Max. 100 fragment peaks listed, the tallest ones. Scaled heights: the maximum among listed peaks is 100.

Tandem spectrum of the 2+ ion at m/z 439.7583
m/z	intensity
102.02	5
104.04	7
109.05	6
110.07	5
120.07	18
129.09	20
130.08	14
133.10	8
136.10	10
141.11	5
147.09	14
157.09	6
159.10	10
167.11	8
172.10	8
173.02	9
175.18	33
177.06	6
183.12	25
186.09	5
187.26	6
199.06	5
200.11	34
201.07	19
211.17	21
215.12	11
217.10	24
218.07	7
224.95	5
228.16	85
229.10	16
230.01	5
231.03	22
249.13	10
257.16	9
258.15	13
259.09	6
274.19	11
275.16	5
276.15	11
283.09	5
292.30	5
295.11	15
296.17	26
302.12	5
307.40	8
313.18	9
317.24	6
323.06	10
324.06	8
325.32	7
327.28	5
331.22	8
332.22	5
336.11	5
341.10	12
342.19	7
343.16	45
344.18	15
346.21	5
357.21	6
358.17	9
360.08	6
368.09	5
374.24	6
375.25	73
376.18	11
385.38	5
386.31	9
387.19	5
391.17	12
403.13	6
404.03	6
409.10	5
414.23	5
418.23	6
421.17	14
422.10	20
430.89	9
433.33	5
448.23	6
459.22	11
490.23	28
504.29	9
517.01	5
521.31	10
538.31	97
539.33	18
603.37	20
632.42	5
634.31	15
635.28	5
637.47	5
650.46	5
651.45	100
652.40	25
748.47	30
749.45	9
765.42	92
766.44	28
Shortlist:
- INIYTVR | 99%
PTMs: none | Monoisotopic mass: 877.5022 Da | Error: -0.1 ppm | Backbone bonds with an ion: 6 of 6 | Neutral mass: 877.502 Da | Stretches of unproven order: none
Fragment assignments:
mz,ion
175.18,y1
274.19,y2
375.25,y3
538.31,y4
651.45,y5
765.42,y6
228.16,b2
341.10,b3
504.29,b4
157.09,y1-H2O
257.16,y2-NH3
357.21,y3-H2O
521.31,y4-NH3
211.17,b2-NH3
200.11,a2
313.18,a3
430.89,precursor-H2O^2
136.10,Imm-Y
376.18,y3+i
539.33,y4+i
652.40,y5+i
766.44,y6+i

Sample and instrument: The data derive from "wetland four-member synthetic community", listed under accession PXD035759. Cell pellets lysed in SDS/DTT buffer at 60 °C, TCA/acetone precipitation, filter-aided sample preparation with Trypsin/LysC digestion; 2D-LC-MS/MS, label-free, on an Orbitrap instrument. Conditions of this sample: organism: Ruminiclostridium cellulolyticum + Desulfovibrio vulgaris + Methanospirillum hungatei + Methanosaeta concilii; strain: H10 + Hildenborough + JF-1 + GP6; material: cells (quad-culture cell pellet); medium: modified VM medium with 10 g/L cellulose. Digestion protease: trypsin. Fragmentation: HCD; instrument: LTQ Orbitrap Elite. Fragment masses are of low resolution, good to about 0.5 m/z.